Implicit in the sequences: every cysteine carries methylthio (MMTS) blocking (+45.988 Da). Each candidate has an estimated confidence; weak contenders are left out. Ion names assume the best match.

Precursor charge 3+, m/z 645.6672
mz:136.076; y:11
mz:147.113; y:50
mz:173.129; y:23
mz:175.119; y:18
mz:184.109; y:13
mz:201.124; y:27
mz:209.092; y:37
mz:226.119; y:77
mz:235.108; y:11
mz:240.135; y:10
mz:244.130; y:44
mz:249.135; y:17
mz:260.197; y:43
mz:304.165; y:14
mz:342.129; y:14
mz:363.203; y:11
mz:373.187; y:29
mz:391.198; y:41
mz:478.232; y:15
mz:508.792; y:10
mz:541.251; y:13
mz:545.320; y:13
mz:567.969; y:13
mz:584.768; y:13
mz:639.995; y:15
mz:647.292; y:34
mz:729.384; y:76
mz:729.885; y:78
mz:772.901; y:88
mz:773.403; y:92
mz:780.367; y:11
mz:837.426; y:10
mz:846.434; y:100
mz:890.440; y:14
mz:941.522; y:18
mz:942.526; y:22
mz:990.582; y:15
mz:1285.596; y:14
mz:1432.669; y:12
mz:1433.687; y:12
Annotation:
846.434,y_15++
773.403,y_14++ 13C
772.901,y_14++
729.885,y_13++ 13C
226.119,b_2-H2O
729.384,y_13++
147.113,y_1
244.130,b_2
260.197,y_2
391.198,b_3
373.187,b_3-H2O
201.124,int. TV
173.129,int. TV-CO
478.232,b_4
639.995,prec-NH3+++
363.203,a_3
235.108,int. FS
508.792,y_9++
837.426,y_15-H2O++
Leading candidate: DKFSPTQDRPESSTVLK
How sure: high
Mods: none
Calculated mass: 1933.9745 Da
Error: +2.7 ppm
Explained intensity: 71%
Bond coverage: 6 of 16
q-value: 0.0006
Protein: Serine/arginine repetitive matrix protein 2 (Srrm2, Q8BTI8)
Taxon: Mus musculus
Order taken from the database: D1-K2, P5-D8, R9-V15

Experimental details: The sample was taken from Mus musculus. Sample details: strain: C2C12; material: myoblast cell protein extract; treatment: biotinylated lnc-GD2H RNA pulldown; extract: streptavidin RNA pulldown, excised gel band. The protease here was trypsin. The spectra were recorded on Q Exactive.